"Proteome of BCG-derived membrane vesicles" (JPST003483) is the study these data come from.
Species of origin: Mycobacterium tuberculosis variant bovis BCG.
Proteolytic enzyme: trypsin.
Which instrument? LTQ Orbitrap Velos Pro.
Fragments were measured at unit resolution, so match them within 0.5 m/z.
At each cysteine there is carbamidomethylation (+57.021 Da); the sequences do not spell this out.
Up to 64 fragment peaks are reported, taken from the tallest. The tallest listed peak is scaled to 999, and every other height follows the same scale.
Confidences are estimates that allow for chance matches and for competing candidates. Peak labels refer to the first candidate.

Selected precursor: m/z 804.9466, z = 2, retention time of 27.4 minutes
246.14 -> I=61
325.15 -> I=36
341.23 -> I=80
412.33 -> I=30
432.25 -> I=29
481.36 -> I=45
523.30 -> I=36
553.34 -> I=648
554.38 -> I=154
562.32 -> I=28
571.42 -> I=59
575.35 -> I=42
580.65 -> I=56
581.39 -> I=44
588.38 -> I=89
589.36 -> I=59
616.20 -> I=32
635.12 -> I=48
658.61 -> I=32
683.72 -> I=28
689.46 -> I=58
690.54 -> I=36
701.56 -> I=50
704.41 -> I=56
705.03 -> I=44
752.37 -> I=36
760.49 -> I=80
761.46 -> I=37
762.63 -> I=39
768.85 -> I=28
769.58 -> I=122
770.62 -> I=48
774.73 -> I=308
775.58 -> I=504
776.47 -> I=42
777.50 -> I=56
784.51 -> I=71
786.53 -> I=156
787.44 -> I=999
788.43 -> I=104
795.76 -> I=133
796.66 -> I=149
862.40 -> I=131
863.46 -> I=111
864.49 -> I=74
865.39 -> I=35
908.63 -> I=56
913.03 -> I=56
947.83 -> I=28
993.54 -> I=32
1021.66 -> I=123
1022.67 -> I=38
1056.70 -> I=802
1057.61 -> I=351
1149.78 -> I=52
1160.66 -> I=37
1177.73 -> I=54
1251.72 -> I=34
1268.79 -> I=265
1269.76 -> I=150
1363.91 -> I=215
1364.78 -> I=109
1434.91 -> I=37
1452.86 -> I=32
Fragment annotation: [(246.14, "y2+"), (341.23, "b3+"), (432.25, "y4+"), (553.34, "b5+"), (554.38, "b5+ 13C"), (571.42, "y6-NH3+"), (588.38, "y6+"), (635.12, "y13++"), (701.56, "y7+"), (769.58, "y15++"), (777.50, "b8-H2O+"), (908.63, "b9+"), (1021.66, "b10+"), (1022.67, "b10+ 13C"), (1056.70, "y11+"), (1057.61, "y11+ 13C"), (1149.78, "a12+"), (1160.66, "b12-NH3+"), (1177.73, "b12+"), (1251.72, "y13-NH3+"), (1268.79, "y13+"), (1269.76, "y13+ 13C"), (1363.91, "b14+"), (1364.78, "b14+ 13C"), (1434.91, "b15+")]
Possible peptides: {"ALRPDGGQLIGVGEAR": 0.99}
Mods: none | Mass error: +2.7 ppm | Matched intensity: 49% | Bond coverage: 8 of 15 | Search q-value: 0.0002 | From protein: Probable peptidoglycan biosynthesis protein MviN (mviN, P9WJK3) | Residues: 463-478 | Precursor neutral mass: 1607.879 Da